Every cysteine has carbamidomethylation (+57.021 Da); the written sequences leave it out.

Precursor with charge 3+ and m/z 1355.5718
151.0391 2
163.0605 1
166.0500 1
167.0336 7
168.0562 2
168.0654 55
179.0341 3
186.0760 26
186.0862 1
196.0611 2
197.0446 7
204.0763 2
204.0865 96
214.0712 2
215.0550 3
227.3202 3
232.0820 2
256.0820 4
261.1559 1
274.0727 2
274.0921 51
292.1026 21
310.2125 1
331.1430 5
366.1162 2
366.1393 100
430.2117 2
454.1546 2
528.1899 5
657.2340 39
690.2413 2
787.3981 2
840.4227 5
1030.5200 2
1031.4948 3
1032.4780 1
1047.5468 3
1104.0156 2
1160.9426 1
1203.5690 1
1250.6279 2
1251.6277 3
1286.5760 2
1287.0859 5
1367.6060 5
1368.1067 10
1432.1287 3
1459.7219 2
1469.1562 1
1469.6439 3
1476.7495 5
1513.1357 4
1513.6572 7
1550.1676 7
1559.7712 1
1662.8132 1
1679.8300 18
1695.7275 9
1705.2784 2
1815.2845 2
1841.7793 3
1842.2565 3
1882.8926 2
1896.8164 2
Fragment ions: y2 at 261.1559 | y9 at 1047.5468 | b3 at 331.1430 | b4 at 430.2117 | y9-NH3 at 1030.5200 | HexNAc-2H2O oxonium at 168.0654 | HexNAc-H2O oxonium at 186.0760 | HexNAc oxonium at 204.0865 | HexHexNAc oxonium at 366.1393 | Hex2HexNAc oxonium at 528.1899 | Y1(2+) at 840.4227 | Y4(2+) at 1104.0156 | Y0 at 1476.7495 | Y1 at 1679.8300 | Y2 at 1882.8926 | internal-LVP at 310.2125
Sequence: CGLVPVLAENYNK plus an N-glycan near 2588 Da; its composition is open, very likely, 90%
Precursor neutral mass: 4063.694 Da

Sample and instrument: Conditions of this sample: material: plasma. The proteins had been digested by trypsin. The data were collected using HCD fragmentation.